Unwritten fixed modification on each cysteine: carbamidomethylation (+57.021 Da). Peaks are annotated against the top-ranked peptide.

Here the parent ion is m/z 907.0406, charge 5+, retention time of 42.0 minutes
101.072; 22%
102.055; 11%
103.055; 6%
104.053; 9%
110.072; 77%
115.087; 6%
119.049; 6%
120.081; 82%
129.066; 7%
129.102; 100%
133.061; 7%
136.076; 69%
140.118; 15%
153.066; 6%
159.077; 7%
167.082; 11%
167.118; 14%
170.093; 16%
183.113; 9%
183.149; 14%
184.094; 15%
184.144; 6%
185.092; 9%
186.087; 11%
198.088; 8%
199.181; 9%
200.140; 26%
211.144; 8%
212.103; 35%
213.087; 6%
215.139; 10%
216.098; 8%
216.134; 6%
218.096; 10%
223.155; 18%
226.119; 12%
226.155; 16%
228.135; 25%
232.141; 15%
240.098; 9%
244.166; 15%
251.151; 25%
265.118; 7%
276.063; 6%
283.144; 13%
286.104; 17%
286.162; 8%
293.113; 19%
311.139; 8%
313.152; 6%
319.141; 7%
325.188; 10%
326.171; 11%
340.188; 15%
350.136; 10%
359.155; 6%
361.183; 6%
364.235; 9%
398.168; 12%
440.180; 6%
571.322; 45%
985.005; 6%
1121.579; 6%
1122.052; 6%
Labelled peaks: [(101.07, "immonium Q"), (102.06, "immonium E"), (110.07, "immonium H"), (120.08, "immonium F"), (129.10, "y1-H2O"), (136.08, "immonium Y"), (276.06, "b2"), (340.19, "PIE internal"), (350.14, "SFD internal"), (398.17, "PDGQ internal"), (985.01, "y18++"), (1121.58, "y21++")]
First choice: DCTPIEYPK(succ)PDGQISFDLLSSVALSGTNHEHDQPAHLTLK
Estimated confidence: weak
Competing matches: none
Precursor neutral mass: 4530.167 Da

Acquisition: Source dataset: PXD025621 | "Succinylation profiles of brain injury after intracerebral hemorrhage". This sample is of Mus musculus origin. The sample was digested using trypsin. Recorded with HCD fragmentation (instrument: Q Exactive HF).